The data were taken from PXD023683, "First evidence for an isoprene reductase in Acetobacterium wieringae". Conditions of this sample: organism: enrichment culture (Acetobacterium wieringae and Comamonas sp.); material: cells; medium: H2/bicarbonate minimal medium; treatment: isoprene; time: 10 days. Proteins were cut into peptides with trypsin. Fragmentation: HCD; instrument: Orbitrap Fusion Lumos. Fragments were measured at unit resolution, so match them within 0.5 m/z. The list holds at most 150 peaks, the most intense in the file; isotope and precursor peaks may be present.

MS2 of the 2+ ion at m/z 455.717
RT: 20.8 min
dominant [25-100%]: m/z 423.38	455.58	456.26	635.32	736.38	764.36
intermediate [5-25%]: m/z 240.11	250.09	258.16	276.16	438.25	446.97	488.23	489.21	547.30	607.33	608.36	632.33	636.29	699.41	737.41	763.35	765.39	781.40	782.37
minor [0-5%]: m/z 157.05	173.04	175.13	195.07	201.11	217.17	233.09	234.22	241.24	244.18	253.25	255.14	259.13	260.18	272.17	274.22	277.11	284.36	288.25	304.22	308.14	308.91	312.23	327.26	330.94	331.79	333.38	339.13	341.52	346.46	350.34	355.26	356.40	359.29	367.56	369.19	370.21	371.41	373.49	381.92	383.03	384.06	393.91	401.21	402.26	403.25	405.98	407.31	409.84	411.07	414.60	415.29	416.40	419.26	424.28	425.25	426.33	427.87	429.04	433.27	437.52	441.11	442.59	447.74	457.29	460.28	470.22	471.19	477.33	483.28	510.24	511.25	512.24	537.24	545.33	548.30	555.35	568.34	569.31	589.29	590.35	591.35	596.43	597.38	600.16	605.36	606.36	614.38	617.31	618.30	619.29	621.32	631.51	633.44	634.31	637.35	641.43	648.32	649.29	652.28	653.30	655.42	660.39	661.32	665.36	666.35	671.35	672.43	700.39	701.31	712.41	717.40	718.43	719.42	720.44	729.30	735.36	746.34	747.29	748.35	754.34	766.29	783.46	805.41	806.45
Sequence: RDESFEK - 99%
Modifications: none | Monoisotopic mass: 909.4192 Da | Matched intensity: 36% | Bond coverage: 6 of 6 | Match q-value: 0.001 | Residues whose order the peaks leave open: none
Peak assignments:
- y2, 276.16
- y3, 423.38
- y4, 510.24
- y6, 754.34
- b2, 272.17
- b3, 401.21
- b4, 488.23
- b5, 635.32
- b6, 764.36
- y2-H2O, 258.16
- y5-H2O, 621.32
- b2-NH3, 255.14
- b4-H2O, 470.22
- b5-H2O, 617.31
- b6-H2O, 746.34
- b6-NH3, 747.29
- a2, 244.18
- a4, 460.28
- y6-H2O or a6, 736.38
- prec-H2O++, 446.97
- b3 isotope, 402.26
- y3 isotope, 424.28
- b4 isotope, 489.21
- b5 isotope, 636.29
- b6-NH3 isotope, 748.35
- b6 isotope, 765.39